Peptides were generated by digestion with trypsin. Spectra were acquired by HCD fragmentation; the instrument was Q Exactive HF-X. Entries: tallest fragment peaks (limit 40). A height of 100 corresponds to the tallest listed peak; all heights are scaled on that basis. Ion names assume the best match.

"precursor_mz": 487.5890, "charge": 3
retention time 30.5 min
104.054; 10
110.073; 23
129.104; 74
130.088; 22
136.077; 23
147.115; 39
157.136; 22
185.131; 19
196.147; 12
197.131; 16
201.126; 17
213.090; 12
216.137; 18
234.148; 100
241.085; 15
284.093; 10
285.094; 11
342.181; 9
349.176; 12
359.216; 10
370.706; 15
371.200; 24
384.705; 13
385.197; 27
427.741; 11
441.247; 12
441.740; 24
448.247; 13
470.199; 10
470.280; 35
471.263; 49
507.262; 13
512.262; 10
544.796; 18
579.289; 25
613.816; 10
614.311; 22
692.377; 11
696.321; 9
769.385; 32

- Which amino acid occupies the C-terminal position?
  K = lysine.

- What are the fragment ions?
  y1 = 147.115, y2 = 234.148, y3 = 349.176, y4 = 448.247, y5 = 579.289, y6 = 692.377, y9²⁺ = 512.262, b7 = 769.385, b7²⁺ = 385.197, b8²⁺ = 441.740, b9²⁺ = 507.262, b11²⁺ = 614.311, y1-H2O = 129.104, y1-NH3 = 130.088, y2-H2O = 216.137, a2 = 197.131, Imm-M = 104.054, Imm-H = 110.073

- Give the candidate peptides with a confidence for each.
  [Gln->pyro-Glu]-QLVNHGHIMVDSK (high)

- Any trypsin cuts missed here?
  The peptide contains none.

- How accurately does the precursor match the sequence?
  The calculated m/z comes out at 487.5820, for an error of +14.3 ppm.